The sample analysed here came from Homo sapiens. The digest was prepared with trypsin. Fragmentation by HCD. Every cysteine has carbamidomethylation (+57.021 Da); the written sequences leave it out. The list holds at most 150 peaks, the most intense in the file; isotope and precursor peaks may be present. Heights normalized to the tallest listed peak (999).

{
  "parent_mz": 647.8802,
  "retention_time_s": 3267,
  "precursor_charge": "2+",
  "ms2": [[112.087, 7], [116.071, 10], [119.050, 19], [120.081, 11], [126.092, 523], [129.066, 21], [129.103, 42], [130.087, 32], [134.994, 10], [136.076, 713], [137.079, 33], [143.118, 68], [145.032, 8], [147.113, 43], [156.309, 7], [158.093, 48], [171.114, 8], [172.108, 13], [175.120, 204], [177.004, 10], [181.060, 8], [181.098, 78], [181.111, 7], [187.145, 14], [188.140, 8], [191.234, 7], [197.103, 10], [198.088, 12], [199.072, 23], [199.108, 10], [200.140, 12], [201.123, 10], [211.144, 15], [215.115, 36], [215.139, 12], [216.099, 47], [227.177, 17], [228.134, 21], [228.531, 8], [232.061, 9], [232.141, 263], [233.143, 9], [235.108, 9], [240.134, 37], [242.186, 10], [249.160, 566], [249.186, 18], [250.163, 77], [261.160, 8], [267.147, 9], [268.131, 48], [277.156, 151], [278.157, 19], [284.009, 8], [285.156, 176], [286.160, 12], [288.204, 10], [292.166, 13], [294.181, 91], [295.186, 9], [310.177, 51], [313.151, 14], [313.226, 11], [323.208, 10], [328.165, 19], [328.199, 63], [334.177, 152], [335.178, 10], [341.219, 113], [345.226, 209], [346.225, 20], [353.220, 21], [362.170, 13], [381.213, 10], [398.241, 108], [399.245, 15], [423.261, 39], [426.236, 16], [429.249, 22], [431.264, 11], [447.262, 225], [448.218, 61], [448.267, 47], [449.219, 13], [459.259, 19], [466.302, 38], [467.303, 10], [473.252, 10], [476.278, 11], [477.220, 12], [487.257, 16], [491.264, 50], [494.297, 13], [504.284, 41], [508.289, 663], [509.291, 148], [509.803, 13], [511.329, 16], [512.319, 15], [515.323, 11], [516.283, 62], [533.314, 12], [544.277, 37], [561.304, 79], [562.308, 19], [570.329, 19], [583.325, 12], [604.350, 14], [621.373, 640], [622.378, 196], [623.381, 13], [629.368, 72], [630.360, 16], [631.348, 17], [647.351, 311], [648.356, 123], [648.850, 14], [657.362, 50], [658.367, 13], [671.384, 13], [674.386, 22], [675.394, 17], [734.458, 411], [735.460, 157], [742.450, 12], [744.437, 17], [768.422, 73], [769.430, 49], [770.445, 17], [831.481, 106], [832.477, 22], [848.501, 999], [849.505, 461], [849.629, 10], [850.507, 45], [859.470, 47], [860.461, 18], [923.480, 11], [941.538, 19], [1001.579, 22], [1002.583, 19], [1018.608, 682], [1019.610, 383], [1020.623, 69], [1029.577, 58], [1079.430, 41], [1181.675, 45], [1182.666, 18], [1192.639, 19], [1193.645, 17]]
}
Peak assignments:
112.087  Imm-R-NH3
126.092  Imm-K(ac)-NH3
136.076  Imm-Y
137.079  Imm-Y isotope
143.118  Imm-K(ac)
158.093  y1-NH3+
171.114  internal LG
175.120  y1+
200.140  internal NL-CO
215.115  y2-NH3+
227.177  internal LL
228.134  internal NL
232.141  y2+
233.143  y2+ isotope
249.160  a2+
250.163  a2+ isotope
277.156  b2+
278.157  b2+ isotope
285.156  internal K(+42.01)N
286.160  internal K(+42.01)N isotope
328.199  y3-NH3+
334.177  internal YK(+42.01)
335.178  internal YK(+42.01) isotope
341.219  internal NLL
345.226  y3+
398.241  internal K(+42.01)NL
399.245  internal K(+42.01)NL isotope
429.249  b3-H2O+
447.262  b3+
448.218  internal YK(+42.01)N
448.267  b3+ isotope
449.219  internal YK(+42.01)N isotope
491.264  y4-NH3+
504.284  internal NLLY
508.289  y4+
509.291  y4+ isotope
509.803  y8++
511.329  internal K(+42.01)NLL
544.277  b4-NH3+
561.304  b4+
562.308  b4+ isotope
604.350  y5-NH3+
621.373  y5+
622.378  y5+ isotope
623.381  y5+ 2nd isotope
657.362  b5-NH3+
658.367  b5-NH3+ isotope
674.386  b5+
675.394  b5+ isotope
734.458  y6+
735.460  y6+ isotope
770.445  b6-NH3+
831.481  y7-NH3+
832.477  y7-NH3+ isotope
848.501  y7+
849.505  y7+ isotope
850.507  y7+ 2nd isotope
1001.579  y8-NH3+
1002.583  y8-NH3+ isotope
1018.608  y8+
1019.610  y8+ isotope
1181.675  y9+
Peptide matches:
  LYK(+42.01)NLLYLGR	0.99
Elemental formula: C62H99N15O15 | Monoisotopic mass: 1293.7445 Da | Matched intensity: 80% | Protein: Electron transfer flavoprotein regulatory factor 1 (ETFRF1, Q6IPR1) | Organism: Homo sapiens | Observed mass: 1293.746 Da | Order not shown by the fragments: none